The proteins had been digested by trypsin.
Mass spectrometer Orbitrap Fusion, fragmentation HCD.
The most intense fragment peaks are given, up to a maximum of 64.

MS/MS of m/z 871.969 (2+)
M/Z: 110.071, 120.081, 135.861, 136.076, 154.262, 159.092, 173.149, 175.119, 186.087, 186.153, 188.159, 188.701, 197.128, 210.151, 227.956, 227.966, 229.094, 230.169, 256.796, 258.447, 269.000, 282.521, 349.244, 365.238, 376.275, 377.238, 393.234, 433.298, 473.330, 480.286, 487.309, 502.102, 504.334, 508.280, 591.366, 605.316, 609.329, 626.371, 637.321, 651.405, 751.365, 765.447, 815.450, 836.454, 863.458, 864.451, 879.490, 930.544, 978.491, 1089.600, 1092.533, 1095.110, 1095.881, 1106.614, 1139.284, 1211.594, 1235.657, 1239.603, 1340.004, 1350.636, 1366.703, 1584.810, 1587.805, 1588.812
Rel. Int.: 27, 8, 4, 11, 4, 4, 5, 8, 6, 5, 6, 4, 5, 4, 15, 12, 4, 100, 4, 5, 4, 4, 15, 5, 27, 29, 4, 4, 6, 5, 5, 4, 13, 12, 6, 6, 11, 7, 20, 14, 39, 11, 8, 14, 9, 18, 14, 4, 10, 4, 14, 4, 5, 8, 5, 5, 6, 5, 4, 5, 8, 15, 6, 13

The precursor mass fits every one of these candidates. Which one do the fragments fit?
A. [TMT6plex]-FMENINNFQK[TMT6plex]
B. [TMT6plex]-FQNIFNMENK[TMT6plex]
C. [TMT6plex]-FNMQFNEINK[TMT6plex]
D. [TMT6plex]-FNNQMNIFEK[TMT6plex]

(A)

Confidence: 0.99
Labelled peaks: y1 at 376.28 | y2 at 504.33 | y3 at 651.41 | y4 at 765.45 | y5 at 879.49 | y7 at 1106.61 | y8 at 1235.66 | y9 at 1366.70 | b1 at 377.24 | b2 at 508.28 | b3 at 637.32 | b4 at 751.37 | b5 at 864.45 | b6 at 978.49 | b7 at 1092.53 | b8 at 1239.60 | y2-NH3 at 487.31 | y7-NH3 at 1089.60 | b9-NH3 at 1350.64 | a1 at 349.24 | a2 at 480.29 | a3 at 609.33 | a5 at 836.45 | parent-NH3++ at 863.46 | int. NN at 229.09 | F immonium at 120.08 | whole tag at 230.17